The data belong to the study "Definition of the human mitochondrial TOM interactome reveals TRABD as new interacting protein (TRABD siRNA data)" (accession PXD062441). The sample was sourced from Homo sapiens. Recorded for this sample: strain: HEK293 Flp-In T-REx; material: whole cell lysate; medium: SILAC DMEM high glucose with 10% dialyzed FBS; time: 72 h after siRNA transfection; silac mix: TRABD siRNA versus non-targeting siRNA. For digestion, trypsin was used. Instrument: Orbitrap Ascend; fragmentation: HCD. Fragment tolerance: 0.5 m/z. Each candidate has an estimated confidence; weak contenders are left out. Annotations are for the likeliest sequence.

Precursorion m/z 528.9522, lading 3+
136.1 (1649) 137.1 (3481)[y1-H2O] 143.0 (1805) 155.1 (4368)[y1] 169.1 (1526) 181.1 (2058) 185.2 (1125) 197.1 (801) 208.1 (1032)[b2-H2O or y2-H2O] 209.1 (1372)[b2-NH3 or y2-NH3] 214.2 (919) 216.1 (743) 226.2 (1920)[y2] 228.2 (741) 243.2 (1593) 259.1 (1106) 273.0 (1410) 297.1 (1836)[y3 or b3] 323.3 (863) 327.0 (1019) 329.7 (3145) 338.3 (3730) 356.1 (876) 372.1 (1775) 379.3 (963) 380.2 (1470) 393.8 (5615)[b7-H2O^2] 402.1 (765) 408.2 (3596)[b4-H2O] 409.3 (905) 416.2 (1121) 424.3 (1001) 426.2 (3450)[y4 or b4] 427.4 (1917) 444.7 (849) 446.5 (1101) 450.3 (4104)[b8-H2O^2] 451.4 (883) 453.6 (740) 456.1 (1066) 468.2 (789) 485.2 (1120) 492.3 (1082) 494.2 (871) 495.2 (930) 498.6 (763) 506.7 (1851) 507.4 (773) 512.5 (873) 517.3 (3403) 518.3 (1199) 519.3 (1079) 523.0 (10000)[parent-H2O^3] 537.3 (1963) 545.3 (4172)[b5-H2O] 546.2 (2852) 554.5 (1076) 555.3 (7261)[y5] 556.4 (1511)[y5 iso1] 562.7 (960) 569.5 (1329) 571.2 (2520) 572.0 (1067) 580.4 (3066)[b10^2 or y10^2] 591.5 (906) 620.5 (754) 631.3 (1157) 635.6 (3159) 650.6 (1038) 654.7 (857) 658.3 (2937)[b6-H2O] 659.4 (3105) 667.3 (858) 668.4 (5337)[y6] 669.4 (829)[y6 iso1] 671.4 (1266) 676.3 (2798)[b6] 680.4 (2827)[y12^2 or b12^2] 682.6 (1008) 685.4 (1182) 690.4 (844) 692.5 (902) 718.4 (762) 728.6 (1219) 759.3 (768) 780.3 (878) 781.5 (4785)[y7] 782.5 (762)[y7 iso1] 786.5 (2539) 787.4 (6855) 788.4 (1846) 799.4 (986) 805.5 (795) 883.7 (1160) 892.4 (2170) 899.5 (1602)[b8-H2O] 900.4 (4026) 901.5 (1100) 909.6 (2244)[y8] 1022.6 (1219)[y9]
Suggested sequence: QPAEHLQLLEEAAK(+8) (0.99)
Modified residues: a heavy SILAC label on K14; Theoretical neutral mass: 1583.8399 Da; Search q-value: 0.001; Protein: DNA replication licensing factor MCM5 (MCM5, P33992); Organism: Homo sapiens; Precursor neutral mass: 1583.835 Da; Residues whose order the peaks leave open: Q1-H5, E10-A12